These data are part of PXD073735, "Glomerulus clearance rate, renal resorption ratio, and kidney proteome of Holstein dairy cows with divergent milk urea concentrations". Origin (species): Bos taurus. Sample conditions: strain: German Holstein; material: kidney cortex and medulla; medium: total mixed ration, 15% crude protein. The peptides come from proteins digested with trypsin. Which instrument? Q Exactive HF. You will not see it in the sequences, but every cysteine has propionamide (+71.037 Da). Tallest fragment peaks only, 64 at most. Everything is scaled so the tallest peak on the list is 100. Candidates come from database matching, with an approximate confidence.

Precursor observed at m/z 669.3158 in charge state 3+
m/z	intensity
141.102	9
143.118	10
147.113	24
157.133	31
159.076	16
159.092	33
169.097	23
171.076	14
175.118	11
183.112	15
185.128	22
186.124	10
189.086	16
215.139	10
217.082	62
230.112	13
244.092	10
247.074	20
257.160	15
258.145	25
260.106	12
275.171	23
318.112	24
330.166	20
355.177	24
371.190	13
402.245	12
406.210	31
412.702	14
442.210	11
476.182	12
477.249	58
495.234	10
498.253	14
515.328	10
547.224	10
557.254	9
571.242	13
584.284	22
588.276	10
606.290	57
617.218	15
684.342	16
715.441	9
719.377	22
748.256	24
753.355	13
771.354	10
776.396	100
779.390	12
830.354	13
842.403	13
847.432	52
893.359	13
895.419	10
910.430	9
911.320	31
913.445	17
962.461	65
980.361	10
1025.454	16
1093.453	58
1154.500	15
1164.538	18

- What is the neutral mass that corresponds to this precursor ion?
  Mass (neutral) 2004.926 Da, computed as (m/z − 1.00728) × 3.

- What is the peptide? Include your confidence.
  TDLPAWSAAMDAGLEAMQK
Confidence: 99%
Also possible: none close

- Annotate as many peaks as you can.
  m/z 141.102: internal PA-CO
m/z 147.113: y1
m/z 159.076: internal SA
m/z 159.092: imm(W)
m/z 169.097: internal PA
m/z 189.086: a2
m/z 217.082: b2
m/z 230.112: internal SAA
m/z 244.092: internal DAG
m/z 247.074: internal MD
m/z 257.160: y2-H2O
m/z 258.145: y2-NH3
m/z 260.106: internal MQ
m/z 275.171: y2
m/z 318.112: internal AMD
m/z 330.166: b3
m/z 355.177: internal PAW
m/z 371.190: internal AGLE
m/z 406.210: y3
m/z 442.210: internal PAWS
m/z 477.249: y4
m/z 498.253: b5
m/z 584.284: internal PAWSAA
m/z 588.276: y5-H2O
m/z 606.290: y5
m/z 684.342: b6
m/z 719.377: y6
m/z 753.355: b7-H2O
m/z 776.396: y7
m/z 842.403: b8
m/z 847.432: y8
m/z 913.445: b9
m/z 962.461: y9
m/z 1164.538: y11
Probably co-isolated: ALEDMFDALEGK [z=2] - b2 185.128, y7 779.390, y8 910.430, y9 1025.454, y10 1154.500